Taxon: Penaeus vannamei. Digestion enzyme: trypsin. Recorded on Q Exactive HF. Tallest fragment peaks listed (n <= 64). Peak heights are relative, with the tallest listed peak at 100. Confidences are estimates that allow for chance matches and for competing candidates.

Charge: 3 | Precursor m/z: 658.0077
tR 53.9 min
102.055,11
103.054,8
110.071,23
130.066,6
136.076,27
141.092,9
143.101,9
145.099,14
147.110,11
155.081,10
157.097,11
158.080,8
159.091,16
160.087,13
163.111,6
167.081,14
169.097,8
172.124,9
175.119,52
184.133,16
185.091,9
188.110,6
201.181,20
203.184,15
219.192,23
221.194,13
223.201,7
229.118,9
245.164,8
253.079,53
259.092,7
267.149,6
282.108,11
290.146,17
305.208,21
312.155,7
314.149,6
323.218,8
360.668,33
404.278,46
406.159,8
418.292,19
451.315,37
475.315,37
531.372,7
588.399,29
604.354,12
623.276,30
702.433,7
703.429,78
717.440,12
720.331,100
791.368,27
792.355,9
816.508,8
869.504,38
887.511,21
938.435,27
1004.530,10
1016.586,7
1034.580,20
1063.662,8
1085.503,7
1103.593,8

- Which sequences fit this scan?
  (itraq8)-VAIDPSFFAPGFEDR
Est. probability: 0.99

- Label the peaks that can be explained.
  immonium E 102.055 | int(PG) 155.081 | int(PS-CO) 157.097 | int(PS-H2O) 167.081 | int(AP) 169.097 | y1 175.119 | int(PS) 185.091 | int(ID) 229.118 | y2 290.146 | y6++ 360.668 | b1 404.278 | b2 475.315 | b3 588.399 | y5 623.276 | b4 703.429 | y6 720.331 | y7 791.368 | b6-H2O 869.504 | b6 887.511 | y8 938.435 | b7 1034.580 | y9 1085.503

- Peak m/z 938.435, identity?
  m/z 938.435 is due to y8, that is, the last 8 residues (FAPGFEDR), charge 1+.